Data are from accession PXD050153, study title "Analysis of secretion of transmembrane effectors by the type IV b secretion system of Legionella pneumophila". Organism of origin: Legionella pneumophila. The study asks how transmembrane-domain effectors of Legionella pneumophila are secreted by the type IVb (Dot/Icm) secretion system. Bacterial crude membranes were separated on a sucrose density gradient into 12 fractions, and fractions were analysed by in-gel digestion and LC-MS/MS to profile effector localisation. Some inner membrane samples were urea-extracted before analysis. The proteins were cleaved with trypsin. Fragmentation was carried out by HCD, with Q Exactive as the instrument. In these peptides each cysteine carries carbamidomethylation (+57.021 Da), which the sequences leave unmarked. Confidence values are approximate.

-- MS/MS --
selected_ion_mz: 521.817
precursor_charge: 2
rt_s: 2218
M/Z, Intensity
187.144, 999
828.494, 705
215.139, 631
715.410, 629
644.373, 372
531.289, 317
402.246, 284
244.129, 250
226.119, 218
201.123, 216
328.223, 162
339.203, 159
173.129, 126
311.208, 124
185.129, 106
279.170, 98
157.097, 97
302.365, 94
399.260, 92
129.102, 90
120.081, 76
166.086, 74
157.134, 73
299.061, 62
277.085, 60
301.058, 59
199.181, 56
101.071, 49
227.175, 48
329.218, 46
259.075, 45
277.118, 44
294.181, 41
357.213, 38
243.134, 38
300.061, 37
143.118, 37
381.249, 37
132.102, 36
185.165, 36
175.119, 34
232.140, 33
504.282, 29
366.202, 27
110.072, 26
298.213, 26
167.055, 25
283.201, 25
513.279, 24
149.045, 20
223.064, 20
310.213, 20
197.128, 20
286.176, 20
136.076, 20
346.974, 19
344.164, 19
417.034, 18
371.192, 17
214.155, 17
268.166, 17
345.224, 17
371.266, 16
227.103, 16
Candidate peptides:
- TLLAIEGLGR (confident, 99%)
Modified residues: none | Chemical formula: C46H83N13O14 | Calculated monoisotopic mass: 1041.6182 Da | Intensity explained: 65% | Bond coverage: 8 of 9 | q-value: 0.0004 | Stretches of unproven order: T1-L2
Assigned peaks: 157.134 [internal-LA-CO]; 175.119 [y1]; 185.129 [internal-LA]; 187.144 [a2]; 197.128 [b2-H2O]; 199.181 [internal-LL-CO]; 215.139 [b2]; 227.175 [internal-LL]; 232.140 [y2]; 243.134 [internal-IE]; 298.213 [internal-LLA]; 310.213 [b3-H2O]; 328.223 [b3]; 345.224 [y3]; 371.192 [internal-AIEG]; 371.266 [a4]; 381.249 [b4-H2O]; 399.260 [b4]; 402.246 [y4]; 513.279 [y5-H2O]; 531.289 [y5]; 644.373 [y6]; 715.410 [y7]; 828.494 [y8]